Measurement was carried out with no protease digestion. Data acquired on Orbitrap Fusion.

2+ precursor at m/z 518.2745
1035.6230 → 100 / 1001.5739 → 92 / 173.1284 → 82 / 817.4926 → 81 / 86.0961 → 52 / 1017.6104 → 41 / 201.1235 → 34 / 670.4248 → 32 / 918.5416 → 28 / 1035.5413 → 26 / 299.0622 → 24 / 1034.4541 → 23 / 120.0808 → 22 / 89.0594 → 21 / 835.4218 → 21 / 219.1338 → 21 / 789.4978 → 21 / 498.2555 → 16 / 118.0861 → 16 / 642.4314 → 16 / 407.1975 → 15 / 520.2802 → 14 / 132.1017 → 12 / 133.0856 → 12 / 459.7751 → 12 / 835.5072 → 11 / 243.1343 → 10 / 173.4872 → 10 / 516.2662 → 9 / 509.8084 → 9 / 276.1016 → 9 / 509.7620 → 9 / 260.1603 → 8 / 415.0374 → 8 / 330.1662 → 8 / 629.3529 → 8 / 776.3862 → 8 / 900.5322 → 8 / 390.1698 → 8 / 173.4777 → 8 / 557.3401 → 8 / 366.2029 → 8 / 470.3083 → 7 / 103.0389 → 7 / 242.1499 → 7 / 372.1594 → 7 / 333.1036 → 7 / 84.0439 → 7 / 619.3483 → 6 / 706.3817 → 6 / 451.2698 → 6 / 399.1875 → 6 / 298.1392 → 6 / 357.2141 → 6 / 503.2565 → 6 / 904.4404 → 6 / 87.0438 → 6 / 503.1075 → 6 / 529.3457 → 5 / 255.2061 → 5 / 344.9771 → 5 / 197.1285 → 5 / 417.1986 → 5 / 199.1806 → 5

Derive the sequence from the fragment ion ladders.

A neutral mass of 1034.534 Da follows from the precursor at m/z 518.2745 with charge 2+.

y ladder, starting at 19.018 for water plus a proton, read from the C-terminus:
y1 132.1017: +113.0839 = L/I
y2 260.1603: +128.0586 = Q
y3 407.1975: +147.0372 = M(+15.99)
y4 520.2802: +113.0827 = L/I
y5 619.3483: +99.0681 = V
y6 706.3817: +87.0334 = S
y7 835.4218: +129.0401 = E
MH+ minus the last y ion: 200.12 = a gap (could be L/I + S, or T + V, in either order)

The b series is read from the N-terminus and starts from a proton (1.007):
b2 201.1235: +200.1162 = a gap (could be L/I + S, or T + V, in either order)
b3 330.1662: +129.0427 = E
b4 417.1986: +87.0324 = S
b5 516.2662: +99.0676 = V
b6 629.3529: +113.0867 = L/I
b7 776.3862: +147.0333 = M(+15.99)
b8 904.4404: +128.0542 = Q
The whole peptide (MH+ - H2O) lies 113.09 above the last b ion, matching L/I

What the steps support is {200.1162}ESVLM(+15.99)QL; they leave the rest open. Mass does not tell L from I, so L stands for either.

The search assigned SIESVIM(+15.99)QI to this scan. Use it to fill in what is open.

SI accounts for the 200.1162 gap (calc. 200.116).
Its calculated mass is 1034.532 Da, and the precursor gives 1034.534.

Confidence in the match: firm
Labelled peaks:
a2: 173.1284
imm. L/I: 86.0961
b2: 201.1235
precursor: 1035.5413
y7: 835.4218
b5-H2O: 498.2555
y3: 407.1975
y4: 520.2802
y1: 132.1017
y2-NH3: 243.1343
b5: 516.2662
precursor-NH3²⁺: 509.7620
y2: 260.1603
b3: 330.1662
b6: 629.3529
b7: 776.3862
y3-NH3: 390.1698
y2-H2O: 242.1499
imm. E-H2O: 84.0439
y5: 619.3483
y6: 706.3817
b4-H2O: 399.1875
y4-NH3: 503.2565
b8: 904.4404
b4: 417.1986
Likely also present: SLLRSIFTV (2+, m/z 518.31): y1 118.0861, y2 219.1338, y3 366.2029, b4 470.3083, b5 557.3401, b6 670.4248, b7 817.4926, y7 835.5072, b8 918.5416